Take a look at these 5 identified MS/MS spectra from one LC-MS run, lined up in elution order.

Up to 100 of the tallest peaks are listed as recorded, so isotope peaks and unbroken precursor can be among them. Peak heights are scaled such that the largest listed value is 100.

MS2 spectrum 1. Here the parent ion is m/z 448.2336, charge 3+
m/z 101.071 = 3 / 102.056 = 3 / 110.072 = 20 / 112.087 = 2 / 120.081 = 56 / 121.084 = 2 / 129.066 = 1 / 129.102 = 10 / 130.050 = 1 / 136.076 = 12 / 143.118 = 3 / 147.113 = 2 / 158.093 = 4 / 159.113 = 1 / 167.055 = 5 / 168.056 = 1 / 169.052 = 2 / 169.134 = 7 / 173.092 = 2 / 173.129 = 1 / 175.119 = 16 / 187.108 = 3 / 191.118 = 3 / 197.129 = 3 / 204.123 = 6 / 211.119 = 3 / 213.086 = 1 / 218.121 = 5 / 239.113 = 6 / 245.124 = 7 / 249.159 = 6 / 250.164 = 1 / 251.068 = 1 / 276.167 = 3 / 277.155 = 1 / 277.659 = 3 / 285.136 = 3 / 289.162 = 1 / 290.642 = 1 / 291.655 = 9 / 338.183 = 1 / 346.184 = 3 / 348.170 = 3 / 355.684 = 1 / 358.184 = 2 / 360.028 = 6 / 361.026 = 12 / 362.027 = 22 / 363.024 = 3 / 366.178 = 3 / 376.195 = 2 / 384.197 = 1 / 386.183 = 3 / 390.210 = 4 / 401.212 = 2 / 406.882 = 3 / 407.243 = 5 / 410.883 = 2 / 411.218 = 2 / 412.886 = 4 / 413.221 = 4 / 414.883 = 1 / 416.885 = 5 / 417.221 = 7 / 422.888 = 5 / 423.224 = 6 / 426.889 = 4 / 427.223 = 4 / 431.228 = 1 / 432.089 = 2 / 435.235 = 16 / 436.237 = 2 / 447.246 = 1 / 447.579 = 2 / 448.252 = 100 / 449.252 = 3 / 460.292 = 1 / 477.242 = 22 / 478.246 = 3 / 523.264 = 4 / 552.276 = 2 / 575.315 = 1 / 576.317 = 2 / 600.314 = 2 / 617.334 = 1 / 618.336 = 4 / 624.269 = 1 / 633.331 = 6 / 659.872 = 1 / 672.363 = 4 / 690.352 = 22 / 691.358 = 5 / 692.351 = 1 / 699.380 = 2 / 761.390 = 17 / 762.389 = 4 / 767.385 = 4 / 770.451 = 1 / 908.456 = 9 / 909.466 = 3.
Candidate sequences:
- PVTHFAGGVSNTR	very strong
Peak assignments:
y1 175.119
y2 276.167
y3 390.210
y4 477.242
y5 576.317
y6 633.331
y7 690.352
y8 761.390
y9 908.456
y10++ 523.264
b2 197.129
b4 435.235
b4++ 218.121
b5++ 291.655
b7++ 355.684
b8 767.385
b8++ 384.197
y1-NH3 158.093
b4-H2O 417.221
b7-H2O 692.351
a2 169.134
a4 407.243
internal-AG-CO 101.071
internal-AG 129.066
internal-VS-CO 159.113
internal-VS 187.108
internal-TH-CO 211.119
internal-TH 239.113
internal-HF 285.136
internal-VTH 338.183
internal-THF 386.183
imm(H) 110.072
imm(R-NH3) 112.087
imm(F) 120.081
imm(F) isotope 121.084
b4 isotope 436.237
y4 isotope 478.246
y7 isotope 691.358
y8 isotope 762.389
y9 isotope 909.466

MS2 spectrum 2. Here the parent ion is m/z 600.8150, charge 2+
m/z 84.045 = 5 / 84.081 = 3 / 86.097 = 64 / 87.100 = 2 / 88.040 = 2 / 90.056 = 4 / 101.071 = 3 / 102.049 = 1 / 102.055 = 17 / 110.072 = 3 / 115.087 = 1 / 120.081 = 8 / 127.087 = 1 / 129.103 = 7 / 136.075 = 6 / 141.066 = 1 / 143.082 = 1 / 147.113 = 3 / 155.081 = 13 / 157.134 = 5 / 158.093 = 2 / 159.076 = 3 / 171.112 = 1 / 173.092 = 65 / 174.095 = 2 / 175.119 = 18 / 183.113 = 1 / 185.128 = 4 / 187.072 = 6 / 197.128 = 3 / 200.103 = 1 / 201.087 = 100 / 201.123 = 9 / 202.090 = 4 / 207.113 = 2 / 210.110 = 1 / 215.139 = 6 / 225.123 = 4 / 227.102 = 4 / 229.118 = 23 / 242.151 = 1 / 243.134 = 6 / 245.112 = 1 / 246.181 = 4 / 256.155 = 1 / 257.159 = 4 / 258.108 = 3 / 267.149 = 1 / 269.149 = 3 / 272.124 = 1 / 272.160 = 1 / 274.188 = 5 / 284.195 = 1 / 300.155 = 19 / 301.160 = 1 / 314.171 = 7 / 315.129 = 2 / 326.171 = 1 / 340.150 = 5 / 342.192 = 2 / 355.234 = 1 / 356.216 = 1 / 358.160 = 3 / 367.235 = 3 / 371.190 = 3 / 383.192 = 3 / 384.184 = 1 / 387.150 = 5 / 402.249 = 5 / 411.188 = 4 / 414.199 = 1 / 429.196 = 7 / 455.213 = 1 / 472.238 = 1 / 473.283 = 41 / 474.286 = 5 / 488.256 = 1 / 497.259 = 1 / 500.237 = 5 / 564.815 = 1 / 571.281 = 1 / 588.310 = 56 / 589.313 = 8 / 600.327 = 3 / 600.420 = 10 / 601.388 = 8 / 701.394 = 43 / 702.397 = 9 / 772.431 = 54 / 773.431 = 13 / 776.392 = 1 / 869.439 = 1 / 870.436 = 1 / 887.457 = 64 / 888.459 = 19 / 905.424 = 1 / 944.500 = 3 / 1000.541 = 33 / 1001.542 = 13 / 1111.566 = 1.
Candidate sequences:
- AELDALDAQVR	very strong
Peak assignments:
y1 175.119
y2 274.188
y3 402.249
y4 473.283
y5 588.310
y6 701.394
y7 772.431
y8 887.457
y9 1000.541
b2 201.087
b3 314.171
b4 429.196
b5 500.237
y1-NH3 158.093
y2-NH3 257.159
y5-NH3 571.281
y6-H2O++ 342.192
y10-H2O 1111.566
b4-H2O 411.188
a2 173.092
a5 472.238
internal-AL-CO 157.134
internal-DA-CO 159.076
internal-AL 185.128
internal-DA 187.072
internal-AQ 200.103
internal-LD-CO 201.123
internal-EL-CO 215.139
internal-EL-H2O 225.123
internal-LD 229.118
internal-EL 243.134
internal-LDA 300.155
internal-DAQ 315.129
internal-ELD-H2O 340.150
internal-ELD 358.160
internal-ALDA 371.190
internal-DAQV 414.199
imm(E-H2O) 84.045
imm(L/I) 86.097
imm(D) 88.040
imm(Q) 101.071
imm(E) 102.055
imm(L/I) isotope 87.100
a2 isotope 174.095
b2 isotope 202.090
internal-LDA isotope 301.160
y4 isotope 474.286
y5 isotope 589.313
y6 isotope 702.397
y7 isotope 773.431
y8 isotope 888.459
y9 isotope 1001.542

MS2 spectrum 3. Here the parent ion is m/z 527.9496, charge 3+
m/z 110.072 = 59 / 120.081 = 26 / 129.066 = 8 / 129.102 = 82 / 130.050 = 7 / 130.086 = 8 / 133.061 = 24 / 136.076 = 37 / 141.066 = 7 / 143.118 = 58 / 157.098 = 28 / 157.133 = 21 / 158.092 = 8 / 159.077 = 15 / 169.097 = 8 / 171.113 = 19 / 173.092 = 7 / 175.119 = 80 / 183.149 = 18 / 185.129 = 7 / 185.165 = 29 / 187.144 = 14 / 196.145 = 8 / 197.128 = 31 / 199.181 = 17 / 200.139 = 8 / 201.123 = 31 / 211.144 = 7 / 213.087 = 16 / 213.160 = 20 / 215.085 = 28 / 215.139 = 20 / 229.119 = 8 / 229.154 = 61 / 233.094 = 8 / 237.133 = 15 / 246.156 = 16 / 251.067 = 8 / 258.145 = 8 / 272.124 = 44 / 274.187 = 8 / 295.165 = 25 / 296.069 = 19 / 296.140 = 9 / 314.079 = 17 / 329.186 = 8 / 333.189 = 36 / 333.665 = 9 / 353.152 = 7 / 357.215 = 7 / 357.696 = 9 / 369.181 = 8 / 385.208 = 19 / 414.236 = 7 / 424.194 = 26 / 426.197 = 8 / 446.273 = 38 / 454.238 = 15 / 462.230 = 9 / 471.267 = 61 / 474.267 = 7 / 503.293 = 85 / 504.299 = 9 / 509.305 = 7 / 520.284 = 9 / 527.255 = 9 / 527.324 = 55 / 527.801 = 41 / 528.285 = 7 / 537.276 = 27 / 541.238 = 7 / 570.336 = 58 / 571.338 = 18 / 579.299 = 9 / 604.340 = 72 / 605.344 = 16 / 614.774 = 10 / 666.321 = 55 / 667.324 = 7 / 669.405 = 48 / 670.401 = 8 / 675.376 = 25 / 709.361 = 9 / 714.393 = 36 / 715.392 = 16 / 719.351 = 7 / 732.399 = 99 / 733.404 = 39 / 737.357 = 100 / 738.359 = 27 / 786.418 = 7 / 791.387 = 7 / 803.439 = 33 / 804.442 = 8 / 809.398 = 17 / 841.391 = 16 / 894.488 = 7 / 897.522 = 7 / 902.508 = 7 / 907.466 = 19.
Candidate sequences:
- ASHGALEALGATGLSAR	very strong
Peak assignments:
y1 175.119
y2 246.156
y3 333.189
y4 446.273
y5 503.293
y6 604.340
y7 675.376
y8 732.399
b2 159.077
b3 296.140
b4 353.152
b5 424.194
b6 537.276
b7 666.321
b7++ 333.665
b8 737.357
b8++ 369.181
b10 907.466
b10++ 454.238
y1-NH3 158.092
y7-H2O++ 329.186
y8-H2O 714.393
y8-H2O++ 357.696
y9-H2O++ 414.236
b2-H2O 141.066
b8-H2O 719.351
a8 709.361
internal-GA 129.066
internal-LG-CO 143.118
internal-AL-CO 157.133
internal-LG 171.113
internal-AT 173.092
internal-AL 185.129
internal-LS 201.123
internal-GLS 258.145
internal-ALEA 385.208
imm(H) 110.072
y5 isotope 504.299
y6 isotope 605.344
b7 isotope 667.324
y8-H2O isotope 715.392
y8 isotope 733.404
b8 isotope 738.359

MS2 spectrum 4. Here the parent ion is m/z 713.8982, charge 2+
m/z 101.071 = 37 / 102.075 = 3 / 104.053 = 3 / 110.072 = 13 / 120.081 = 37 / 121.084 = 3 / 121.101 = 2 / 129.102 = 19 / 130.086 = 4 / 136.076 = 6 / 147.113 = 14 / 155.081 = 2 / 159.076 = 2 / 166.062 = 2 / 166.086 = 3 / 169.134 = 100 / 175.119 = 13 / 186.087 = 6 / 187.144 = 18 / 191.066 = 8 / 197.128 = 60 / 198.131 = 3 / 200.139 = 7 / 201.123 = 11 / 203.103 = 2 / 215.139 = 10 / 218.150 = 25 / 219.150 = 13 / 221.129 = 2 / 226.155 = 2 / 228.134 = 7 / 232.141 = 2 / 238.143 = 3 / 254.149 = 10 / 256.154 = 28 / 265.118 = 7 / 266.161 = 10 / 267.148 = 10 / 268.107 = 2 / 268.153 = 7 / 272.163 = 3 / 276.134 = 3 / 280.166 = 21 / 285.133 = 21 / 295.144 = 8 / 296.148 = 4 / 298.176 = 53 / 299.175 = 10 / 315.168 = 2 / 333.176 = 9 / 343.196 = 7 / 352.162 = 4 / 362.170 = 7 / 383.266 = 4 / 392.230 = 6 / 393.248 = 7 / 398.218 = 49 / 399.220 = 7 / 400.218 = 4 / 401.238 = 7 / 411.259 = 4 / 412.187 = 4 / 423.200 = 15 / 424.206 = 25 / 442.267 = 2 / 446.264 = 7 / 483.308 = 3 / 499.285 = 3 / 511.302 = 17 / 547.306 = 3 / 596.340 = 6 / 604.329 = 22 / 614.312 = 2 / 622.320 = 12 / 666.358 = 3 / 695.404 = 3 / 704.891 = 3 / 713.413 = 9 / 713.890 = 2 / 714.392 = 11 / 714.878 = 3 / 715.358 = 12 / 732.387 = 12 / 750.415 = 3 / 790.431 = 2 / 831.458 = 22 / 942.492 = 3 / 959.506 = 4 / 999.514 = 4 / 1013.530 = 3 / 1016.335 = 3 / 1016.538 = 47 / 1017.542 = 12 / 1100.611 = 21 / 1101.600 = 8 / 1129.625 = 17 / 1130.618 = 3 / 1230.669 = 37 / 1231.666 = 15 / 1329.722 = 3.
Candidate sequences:
- PVTLGQVQGTLDAK	very strong
Peak assignments:
y1 147.113
y2 218.150
y3 333.176
y4 446.264
y5 547.306
y6 604.329
y7 732.387
y8 831.458
y9 959.506
y10 1016.538
y11 1129.625
y12 1230.669
y13 1329.722
b2 197.128
b3 298.176
b4 411.259
b6 596.340
b7 695.404
y1-H2O 129.102
y1-NH3 130.086
y2-H2O 200.139
y2-NH3 201.123
y3-H2O 315.168
y9-NH3 942.492
y10-NH3 999.514
b3-H2O 280.166
b4-H2O 393.248
a2 169.134
a4 383.266
parent-H2O++ 704.891
internal-GT 159.076
internal-GQ 186.087
internal-TL-CO 187.144
internal-TL 215.139
internal-QV 228.134
internal-TLG-H2O 254.149
internal-TLG 272.163
internal-TLGQ 400.218
imm(Q) 101.071
imm(Q) isotope 102.075
b2 isotope 198.131
y10 isotope 1017.542
y11 isotope 1130.618
y12 isotope 1231.666

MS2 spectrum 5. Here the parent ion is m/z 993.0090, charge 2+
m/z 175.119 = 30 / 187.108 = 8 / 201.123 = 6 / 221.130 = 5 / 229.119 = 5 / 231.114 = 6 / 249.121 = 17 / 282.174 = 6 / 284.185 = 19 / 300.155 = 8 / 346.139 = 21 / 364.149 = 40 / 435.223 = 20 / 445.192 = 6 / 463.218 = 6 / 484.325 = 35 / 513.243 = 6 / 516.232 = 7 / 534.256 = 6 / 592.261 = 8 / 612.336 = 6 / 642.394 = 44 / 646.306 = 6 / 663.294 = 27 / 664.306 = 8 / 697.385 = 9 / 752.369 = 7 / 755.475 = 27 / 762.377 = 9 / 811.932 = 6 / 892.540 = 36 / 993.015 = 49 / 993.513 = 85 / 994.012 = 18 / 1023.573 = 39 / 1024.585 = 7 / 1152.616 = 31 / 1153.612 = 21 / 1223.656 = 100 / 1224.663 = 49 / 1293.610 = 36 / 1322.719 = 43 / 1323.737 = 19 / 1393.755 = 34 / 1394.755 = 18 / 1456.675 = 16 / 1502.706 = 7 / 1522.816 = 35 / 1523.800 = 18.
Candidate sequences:
- FTDVEAVAEMHLGTPLVR	very strong
Peak assignments:
y1 175.119
y4 484.325
y6 642.394
y7 755.475
y8 892.540
y9 1023.573
y10 1152.616
y11 1223.656
y11++ 612.336
y12 1322.719
y13 1393.755
y13++ 697.385
y14 1522.816
b2 249.121
b3 364.149
b4 463.218
b5 592.261
b6 663.294
b7 762.377
b2-H2O 231.114
b3-H2O 346.139
a2 221.130
a4 435.223
parent++ 993.015
internal-VE-CO 201.123
internal-VE 229.119
internal-VEA 300.155
internal-TDVE 445.192
parent++ isotope 993.513
parent++ 2nd isotope 994.012
y9 isotope 1024.585
y10 isotope 1153.612
y11 isotope 1224.663
y13 isotope 1394.755

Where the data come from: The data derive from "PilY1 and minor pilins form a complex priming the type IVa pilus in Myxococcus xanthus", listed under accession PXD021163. The biological material was derived from Myxococcus xanthus DK 1622. Conditions of this sample: strain: DK1622 derivative. The digestion used trypsin. MS used: Q Exactive.